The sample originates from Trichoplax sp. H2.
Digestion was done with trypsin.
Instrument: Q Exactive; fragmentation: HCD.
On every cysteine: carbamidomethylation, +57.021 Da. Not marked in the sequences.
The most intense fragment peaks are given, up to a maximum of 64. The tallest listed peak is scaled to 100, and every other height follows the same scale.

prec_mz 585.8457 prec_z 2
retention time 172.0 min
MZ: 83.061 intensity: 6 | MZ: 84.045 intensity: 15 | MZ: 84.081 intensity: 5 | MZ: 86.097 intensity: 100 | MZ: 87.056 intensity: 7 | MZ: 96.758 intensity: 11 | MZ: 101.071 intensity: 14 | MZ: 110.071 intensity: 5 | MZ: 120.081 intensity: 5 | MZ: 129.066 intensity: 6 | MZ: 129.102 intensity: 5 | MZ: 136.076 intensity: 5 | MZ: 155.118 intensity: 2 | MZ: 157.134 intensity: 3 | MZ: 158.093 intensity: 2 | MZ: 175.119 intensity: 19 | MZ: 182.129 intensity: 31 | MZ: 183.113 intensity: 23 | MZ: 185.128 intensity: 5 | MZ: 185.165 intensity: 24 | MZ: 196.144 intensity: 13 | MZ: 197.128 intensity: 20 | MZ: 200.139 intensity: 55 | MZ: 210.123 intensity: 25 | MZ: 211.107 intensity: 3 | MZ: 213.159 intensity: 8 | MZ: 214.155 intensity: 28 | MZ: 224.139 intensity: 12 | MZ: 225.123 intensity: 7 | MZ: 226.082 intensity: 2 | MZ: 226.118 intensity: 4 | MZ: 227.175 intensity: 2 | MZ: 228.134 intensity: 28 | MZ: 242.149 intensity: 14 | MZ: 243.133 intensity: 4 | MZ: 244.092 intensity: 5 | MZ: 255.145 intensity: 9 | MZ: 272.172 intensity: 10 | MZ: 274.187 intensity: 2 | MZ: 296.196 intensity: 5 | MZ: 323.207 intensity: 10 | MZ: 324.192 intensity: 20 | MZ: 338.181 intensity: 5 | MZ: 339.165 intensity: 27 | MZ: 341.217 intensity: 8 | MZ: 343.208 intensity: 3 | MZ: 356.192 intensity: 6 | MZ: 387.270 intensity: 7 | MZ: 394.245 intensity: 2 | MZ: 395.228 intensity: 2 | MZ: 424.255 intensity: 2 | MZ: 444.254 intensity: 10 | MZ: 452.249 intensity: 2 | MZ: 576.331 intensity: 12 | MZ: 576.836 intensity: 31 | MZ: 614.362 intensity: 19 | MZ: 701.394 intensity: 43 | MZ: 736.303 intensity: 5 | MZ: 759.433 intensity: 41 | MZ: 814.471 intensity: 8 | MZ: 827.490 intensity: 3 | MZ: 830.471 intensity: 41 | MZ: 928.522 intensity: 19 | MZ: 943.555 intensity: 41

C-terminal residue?
It is arginine (R).

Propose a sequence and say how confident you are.
QVLAGDSIIVR 0.99

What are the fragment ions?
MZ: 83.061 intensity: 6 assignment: ? | MZ: 84.045 intensity: 15 assignment: imm Q-17 | MZ: 84.081 intensity: 5 assignment: ? | MZ: 86.097 intensity: 100 assignment: imm L/I | MZ: 87.056 intensity: 7 assignment: ? | MZ: 96.758 intensity: 11 assignment: ? | MZ: 101.071 intensity: 14 assignment: a1 | MZ: 110.071 intensity: 5 assignment: ? | MZ: 120.081 intensity: 5 assignment: ? | MZ: 129.066 intensity: 6 assignment: int AG | MZ: 129.102 intensity: 5 assignment: ? | MZ: 136.076 intensity: 5 assignment: ? | MZ: 155.118 intensity: 2 assignment: ? | MZ: 157.134 intensity: 3 assignment: int LA-28 | MZ: 158.093 intensity: 2 assignment: y1-17 | MZ: 175.119 intensity: 19 assignment: y1 | MZ: 182.129 intensity: 31 assignment: ? | MZ: 183.113 intensity: 23 assignment: ? | MZ: 185.128 intensity: 5 assignment: int LA | MZ: 185.165 intensity: 24 assignment: int VL-28 | MZ: 196.144 intensity: 13 assignment: ? | MZ: 197.128 intensity: 20 assignment: ? | MZ: 200.139 intensity: 55 assignment: a2 | MZ: 210.123 intensity: 25 assignment: b2-18 | MZ: 211.107 intensity: 3 assignment: b2-17 | MZ: 213.159 intensity: 8 assignment: int VL | MZ: 214.155 intensity: 28 assignment: ? | MZ: 224.139 intensity: 12 assignment: ? | MZ: 225.123 intensity: 7 assignment: ? | MZ: 226.082 intensity: 2 assignment: ? | MZ: 226.118 intensity: 4 assignment: ? | MZ: 227.175 intensity: 2 assignment: int II | MZ: 228.134 intensity: 28 assignment: b2 | MZ: 242.149 intensity: 14 assignment: int LAG | MZ: 243.133 intensity: 4 assignment: ? | MZ: 244.092 intensity: 5 assignment: int AGD | MZ: 255.145 intensity: 9 assignment: ? | MZ: 272.172 intensity: 10 assignment: ? | MZ: 274.187 intensity: 2 assignment: y2 | MZ: 296.196 intensity: 5 assignment: ? | MZ: 323.207 intensity: 10 assignment: b3-18 | MZ: 324.192 intensity: 20 assignment: b3-17 | MZ: 338.181 intensity: 5 assignment: ? | MZ: 339.165 intensity: 27 assignment: ? | MZ: 341.217 intensity: 8 assignment: b3 | MZ: 343.208 intensity: 3 assignment: ? | MZ: 356.192 intensity: 6 assignment: ? | MZ: 387.270 intensity: 7 assignment: y3 | MZ: 394.245 intensity: 2 assignment: b4-18 | MZ: 395.228 intensity: 2 assignment: b4-17 | MZ: 424.255 intensity: 2 assignment: ? | MZ: 444.254 intensity: 10 assignment: ? | MZ: 452.249 intensity: 2 assignment: b5-17 | MZ: 576.331 intensity: 12 assignment: ? | MZ: 576.836 intensity: 31 assignment: parent-18^2 | MZ: 614.362 intensity: 19 assignment: ? | MZ: 701.394 intensity: 43 assignment: ? | MZ: 736.303 intensity: 5 assignment: ? | MZ: 759.433 intensity: 41 assignment: y7 | MZ: 814.471 intensity: 8 assignment: ? | MZ: 827.490 intensity: 3 assignment: ? | MZ: 830.471 intensity: 41 assignment: y8 | MZ: 928.522 intensity: 19 assignment: ? | MZ: 943.555 intensity: 41 assignment: y9

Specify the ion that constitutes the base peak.
m/z 86.097 is labelled imm L/I, which refers to the immonium ion of leucine or isoleucine.